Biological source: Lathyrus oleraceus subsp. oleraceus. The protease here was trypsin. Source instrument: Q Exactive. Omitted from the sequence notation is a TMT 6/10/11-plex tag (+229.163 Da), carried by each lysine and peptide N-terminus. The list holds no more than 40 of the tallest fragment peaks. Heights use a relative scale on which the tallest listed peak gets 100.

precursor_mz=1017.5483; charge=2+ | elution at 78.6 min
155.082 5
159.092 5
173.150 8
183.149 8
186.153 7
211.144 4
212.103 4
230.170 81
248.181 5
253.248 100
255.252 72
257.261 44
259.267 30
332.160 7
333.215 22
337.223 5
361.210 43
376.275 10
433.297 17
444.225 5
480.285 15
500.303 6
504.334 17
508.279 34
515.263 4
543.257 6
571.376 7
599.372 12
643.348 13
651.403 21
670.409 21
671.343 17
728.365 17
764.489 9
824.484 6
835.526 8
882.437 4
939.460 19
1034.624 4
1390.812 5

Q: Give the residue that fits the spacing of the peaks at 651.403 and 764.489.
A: The interval measures 113.086 and matches leucine or isoleucine (L/I), residue mass 113.084.

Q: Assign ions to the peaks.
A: y1 +K 376.275; y2 +G 433.297; y3 +A 504.334; y4 +F 651.403; y5 +L 764.489; y6 +A 835.526; b1 +M 361.210; b2 +F 508.279; b3 +Y 671.343; b4 +G 728.365; b6 +PG 882.437; b7 +G 939.460; a1 333.215; a2 480.285; a3 643.348; int GPG 212.103; int PYA 332.160; int PGGPYA 543.257; tag ion 230.170

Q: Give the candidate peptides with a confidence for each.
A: MFYGPGGPYALFAGK
Assignment confidence: 99%
Other candidates: -

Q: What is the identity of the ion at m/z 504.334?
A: Assignment for m/z 504.334: y3, i.e. the last 3 residues (AGK), charge 1+.

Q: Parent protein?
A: Membrane steroid-binding protein 1 (KIW84_065398, A0A9D4WCW2, Pisum sativum), residues 107 to 121.

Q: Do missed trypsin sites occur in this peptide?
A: Zero missed sites.